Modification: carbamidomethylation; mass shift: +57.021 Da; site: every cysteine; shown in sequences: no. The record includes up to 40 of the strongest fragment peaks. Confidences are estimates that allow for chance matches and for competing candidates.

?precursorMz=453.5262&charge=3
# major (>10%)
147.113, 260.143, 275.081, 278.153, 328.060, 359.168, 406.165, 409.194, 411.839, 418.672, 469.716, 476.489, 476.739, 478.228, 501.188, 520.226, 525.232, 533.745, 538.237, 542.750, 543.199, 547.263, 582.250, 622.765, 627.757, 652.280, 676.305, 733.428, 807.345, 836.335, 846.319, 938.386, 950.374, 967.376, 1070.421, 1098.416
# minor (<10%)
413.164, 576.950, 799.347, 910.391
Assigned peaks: y8++ 542.750, y2 278.153, y9++ 622.765, y1 147.113, y7++ 478.228, y3 409.194, y4 538.237, y8-H2O++ 533.745, y5 652.280, y7-NH3++ 469.716, y4-H2O 520.226, b7 950.374, b2 275.081, internal-ERFN 547.263, y2-H2O 260.143, b4-NH3 543.199, y6 799.347
Top hit: NCERFNEMMK
Confidence in the match: 99%
Elemental formula: C54H87N17O18S3
Calculated mass: 1357.5577 Da
Mass error: -0.7 ppm
Cleavages seen: 9 of 9
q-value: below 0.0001
Neutral mass: 1357.557 Da

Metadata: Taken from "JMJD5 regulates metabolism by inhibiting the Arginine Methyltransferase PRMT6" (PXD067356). Species listed for the study: Homo sapiens and Mus musculus. Sample conditions: genotype: JMJD5 catalytically dead mutant. Proteins were subjected to digestion with trypsin. Instrument used: Orbitrap Fusion Lumos. Fragmentation used: HCD.